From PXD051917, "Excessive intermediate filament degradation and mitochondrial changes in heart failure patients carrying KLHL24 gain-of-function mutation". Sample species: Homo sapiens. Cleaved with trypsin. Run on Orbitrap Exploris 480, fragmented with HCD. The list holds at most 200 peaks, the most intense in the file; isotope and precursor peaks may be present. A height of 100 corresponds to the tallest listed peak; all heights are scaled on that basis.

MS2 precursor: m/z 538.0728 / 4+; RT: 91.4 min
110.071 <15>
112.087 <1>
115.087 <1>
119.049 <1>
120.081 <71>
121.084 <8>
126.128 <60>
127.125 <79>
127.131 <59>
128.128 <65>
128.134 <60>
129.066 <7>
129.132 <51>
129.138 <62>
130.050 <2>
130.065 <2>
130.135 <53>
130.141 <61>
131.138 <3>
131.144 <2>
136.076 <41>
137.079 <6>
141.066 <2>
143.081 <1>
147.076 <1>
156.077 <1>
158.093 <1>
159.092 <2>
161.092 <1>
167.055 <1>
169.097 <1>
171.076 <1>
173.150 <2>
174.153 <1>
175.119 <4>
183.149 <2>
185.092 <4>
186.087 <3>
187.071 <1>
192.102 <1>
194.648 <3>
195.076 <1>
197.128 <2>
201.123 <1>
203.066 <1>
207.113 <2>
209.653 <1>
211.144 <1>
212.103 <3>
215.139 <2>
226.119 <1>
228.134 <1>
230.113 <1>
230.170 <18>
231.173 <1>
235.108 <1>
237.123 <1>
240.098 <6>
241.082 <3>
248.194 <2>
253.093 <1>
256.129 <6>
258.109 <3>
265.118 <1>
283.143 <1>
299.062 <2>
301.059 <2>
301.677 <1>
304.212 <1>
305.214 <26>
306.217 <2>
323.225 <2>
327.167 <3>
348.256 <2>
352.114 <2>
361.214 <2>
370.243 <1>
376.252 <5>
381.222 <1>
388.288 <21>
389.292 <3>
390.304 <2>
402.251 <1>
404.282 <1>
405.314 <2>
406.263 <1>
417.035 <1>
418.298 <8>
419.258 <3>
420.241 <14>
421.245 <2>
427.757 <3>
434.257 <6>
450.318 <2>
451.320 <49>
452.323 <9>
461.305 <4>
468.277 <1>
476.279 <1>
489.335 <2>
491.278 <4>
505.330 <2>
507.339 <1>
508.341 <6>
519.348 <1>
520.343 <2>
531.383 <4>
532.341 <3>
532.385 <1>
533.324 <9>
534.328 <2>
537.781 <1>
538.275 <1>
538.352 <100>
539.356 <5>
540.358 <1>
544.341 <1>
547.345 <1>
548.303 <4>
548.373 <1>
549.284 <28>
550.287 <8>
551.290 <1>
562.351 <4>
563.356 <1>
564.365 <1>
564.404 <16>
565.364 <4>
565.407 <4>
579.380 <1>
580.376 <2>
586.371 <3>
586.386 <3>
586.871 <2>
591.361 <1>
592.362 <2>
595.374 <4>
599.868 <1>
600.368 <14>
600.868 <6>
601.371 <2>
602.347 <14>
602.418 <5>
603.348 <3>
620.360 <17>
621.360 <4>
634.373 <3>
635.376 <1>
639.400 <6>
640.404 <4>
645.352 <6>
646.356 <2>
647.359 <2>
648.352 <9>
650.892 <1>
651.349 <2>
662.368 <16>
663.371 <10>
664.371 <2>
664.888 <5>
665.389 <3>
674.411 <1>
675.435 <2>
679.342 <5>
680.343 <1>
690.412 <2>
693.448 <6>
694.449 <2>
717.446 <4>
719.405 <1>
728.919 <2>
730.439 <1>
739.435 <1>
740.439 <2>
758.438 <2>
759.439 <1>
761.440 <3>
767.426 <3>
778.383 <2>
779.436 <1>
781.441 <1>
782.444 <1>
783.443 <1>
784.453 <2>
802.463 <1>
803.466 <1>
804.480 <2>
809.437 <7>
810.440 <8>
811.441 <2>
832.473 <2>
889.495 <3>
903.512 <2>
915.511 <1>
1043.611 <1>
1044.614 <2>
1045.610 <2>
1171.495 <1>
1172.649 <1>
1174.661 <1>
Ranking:
- [+304.2071]-DLSFK[+304.2071]EQELK[+304.2071] (confident)
Formula: C79[13C]21H164N16[15N]6O28 | Explained intensity: 59% | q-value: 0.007 | Species: Homo sapiens | Stretches of unproven order: none
Ion assignments: 120.08 is immonium F; 121.08 is immonium F isotope; 126.13 is reporter ion; 127.13 is reporter ion; 127.13 is reporter ion; 128.13 is reporter ion; 128.13 is reporter ion; 129.13 is reporter ion; 129.14 is reporter ion; 130.14 is reporter ion; 130.14 is reporter ion; 131.14 is reporter ion; 131.14 is reporter ion; 305.21 is cleaved tag; 306.22 is cleaved tag isotope; 402.25 is y4-H2O++; 420.24 is b1; 421.25 is b1 isotope; 451.32 is y1; 452.32 is y1 isotope; 505.33 is a2; 533.32 is b2; 534.33 is b2 isotope; 564.40 is y2; 565.41 is y2 isotope; 591.36 is b5-H2O++; 592.36 is a3; 600.37 is b5++; 600.87 is b5++ isotope; 601.37 is b5++ 2nd isotope; 602.35 is b3-H2O; 603.35 is b3-H2O isotope; 620.36 is b3; 621.36 is b3 isotope; 664.89 is b6++; 665.39 is b6++ isotope; 675.44 is y3-H2O; 690.41 is K[+304.2071]EQ internal; 693.45 is y3; 694.45 is y3 isotope; 728.92 is b7++; 739.44 is a4; 767.43 is b4; 804.48 is y4-NH3